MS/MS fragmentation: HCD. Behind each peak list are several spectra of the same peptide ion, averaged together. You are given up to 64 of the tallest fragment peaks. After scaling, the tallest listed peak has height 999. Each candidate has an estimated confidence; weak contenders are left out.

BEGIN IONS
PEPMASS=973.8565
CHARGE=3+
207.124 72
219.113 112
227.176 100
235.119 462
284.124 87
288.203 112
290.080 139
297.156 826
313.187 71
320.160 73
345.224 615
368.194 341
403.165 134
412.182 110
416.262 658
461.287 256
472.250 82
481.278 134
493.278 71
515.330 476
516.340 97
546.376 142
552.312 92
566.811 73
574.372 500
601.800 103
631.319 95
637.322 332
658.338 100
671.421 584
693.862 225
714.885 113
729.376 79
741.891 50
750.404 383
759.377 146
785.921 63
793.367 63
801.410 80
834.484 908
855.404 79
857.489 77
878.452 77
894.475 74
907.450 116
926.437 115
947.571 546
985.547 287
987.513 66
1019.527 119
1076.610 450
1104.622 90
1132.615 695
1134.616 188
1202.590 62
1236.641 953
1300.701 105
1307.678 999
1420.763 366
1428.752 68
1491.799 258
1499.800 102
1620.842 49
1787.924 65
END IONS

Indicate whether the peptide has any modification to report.
Yes, it carries carbamidomethylation on C17 and formylation on K21.

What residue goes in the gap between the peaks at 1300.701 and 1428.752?
A residue mass of 128.059, that of glutamine (Q), matches the observed gap of 128.051.

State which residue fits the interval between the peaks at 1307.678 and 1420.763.
gap=113.085; residue=leucine or isoleucine (L/I); residue mass=113.084

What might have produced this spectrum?
1. LLPHIPADQFPAQALAC[+57.0215]ELYK[+27.9949]VAGIR - high

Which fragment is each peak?
y2 = 288.203, y3 = 345.224, y4 = 416.262, y5 = 515.330, y7 = 834.484, y8 = 947.571, y9 = 1076.610, y10 = 1236.641, y11 = 1307.678, y12 = 1420.763, y13 = 1491.799, y16++ = 894.475, b2 = 227.176, b4 = 461.287, b5 = 574.372, b6 = 671.421, b8 = 857.489, b9 = 985.547, b9++ = 493.278, b10 = 1132.615, b10++ = 566.811, b12 = 1300.701, b13 = 1428.752, b13++ = 714.885, b14 = 1499.800, b14++ = 750.404, b14-NH3++ = 741.891, a5 = 546.376, a10 = 1104.622, internal PH-CO = 207.124, internal PH = 235.119, internal PAD = 284.124, internal C[+57.0215]E = 290.080, internal PAQ = 297.156, internal QAL = 313.187, internal YK[+27.9949] = 320.160, internal PAQA = 368.194, internal C[+57.0215]EL = 403.165, internal PADQ = 412.182, internal PAQAL = 481.278, internal PAQALA = 552.312, internal PHIPAD = 631.319, y5 M+1 = 516.340

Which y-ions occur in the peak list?
y2, y3, y4, y5, y7, y8, y9, y10, y11, y12, y13 and y16.